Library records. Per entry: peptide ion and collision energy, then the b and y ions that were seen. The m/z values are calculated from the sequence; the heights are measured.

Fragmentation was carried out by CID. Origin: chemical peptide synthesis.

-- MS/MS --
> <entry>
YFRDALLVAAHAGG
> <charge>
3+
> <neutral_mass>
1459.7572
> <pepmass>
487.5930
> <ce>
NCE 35
171.082(3.0) y4++
204.098(2.0) y3
242.119(7.0) y6++
291.637(49.0) b4++
311.139(2.0) b2
341.157(27.0) y4
348.195(28.0) y8++
383.698(16.0) b6++
404.737(3.0) y9++
412.194(66.0) y5
440.256(65.0) y10++
467.240(11.0) b3
483.231(3.0) y6
525.293(36.0) b9++
560.811(3.0) b10++
575.820(6.0) y12++
582.299(100.0) y7
629.341(15.0) b11++
649.354(1.0) y13++
653.304(4.0) b5
664.859(5.0) b12++
693.370(16.0) b13++
695.383(18.0) y8
766.388(36.0) b6
879.505(47.0) y10
978.541(3.0) b8

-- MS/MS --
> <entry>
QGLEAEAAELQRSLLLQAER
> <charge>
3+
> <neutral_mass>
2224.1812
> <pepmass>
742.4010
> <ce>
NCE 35
299.171(4.0) b3
304.162(2.0) y2
308.674(2.0) y5++
365.216(1.0) y6++
375.199(5.0) y3
428.214(3.0) b4
499.251(1.0) b5
503.257(19.0) y4
543.325(10.0) y9++
607.354(9.0) y10++
616.341(28.0) y5
628.294(3.0) b6
648.831(3.0) b12++
663.896(32.0) y11++
692.347(1.0) b13++
699.331(3.0) b7
728.418(26.0) y12++
729.425(41.0) y6
763.936(44.0) y13++
770.368(2.0) b8
799.455(69.0) y14++
805.431(7.0) b15++
842.509(4.0) y7
863.976(68.0) y15++
899.411(100.0) b9
929.541(7.0) y8
961.521(1.0) b18++
964.016(53.0) y17++
1012.495(2.0) b10
1020.558(28.0) y18++
1026.042(2.0) b19++
1049.069(11.0) y19++
1140.553(2.0) b11

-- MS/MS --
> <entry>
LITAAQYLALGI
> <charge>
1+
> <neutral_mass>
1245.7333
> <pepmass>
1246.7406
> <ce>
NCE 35
649.392(1.0) y6
761.419(7.0) b7
777.451(2.0) y7
874.503(14.0) b8
945.540(57.0) b9
1020.572(1.0) y10
1058.625(100.0) b10
1115.646(46.0) b11
1133.656(2.0) y11

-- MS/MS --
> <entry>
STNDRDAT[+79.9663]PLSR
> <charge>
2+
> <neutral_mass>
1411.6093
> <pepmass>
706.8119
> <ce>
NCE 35
262.151(3.0) y2
472.288(100.0) y4
498.237(10.0) y8++
555.751(3.0) y9++
574.258(2.0) b5
612.772(2.0) y10++
619.756(1.0) b11++
653.302(5.0) y5
689.285(34.0) b6
724.339(7.0) y6
760.322(5.0) b7
839.366(1.0) y7
941.336(2.0) b8
1151.473(4.0) b10

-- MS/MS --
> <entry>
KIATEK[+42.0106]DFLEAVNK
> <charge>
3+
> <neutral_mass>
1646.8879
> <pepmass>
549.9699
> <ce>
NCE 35
242.186(3.0) b2
261.156(18.0) y2
272.160(2.0) b5++
280.656(3.0) y5++
313.223(6.0) b3
337.198(13.0) y6++
357.213(4.0) b6++
360.224(18.0) y3
410.732(14.0) y7++
414.271(20.0) b4
431.261(37.0) y4
468.245(4.0) y8++
488.261(47.0) b8++
543.314(9.0) b5
544.803(1.0) b9++
560.304(100.0) y5
609.324(32.0) b10++
617.819(3.0) y10++
644.843(32.0) b11++
668.343(5.0) y11++
673.388(64.0) y6
694.377(23.0) b12++
703.862(2.0) y12++
713.419(5.0) b6
751.398(23.0) b13++
760.404(2.0) y13++
820.456(11.0) y7
828.446(16.0) b7
935.483(11.0) y8
975.515(16.0) b8
1088.599(5.0) b9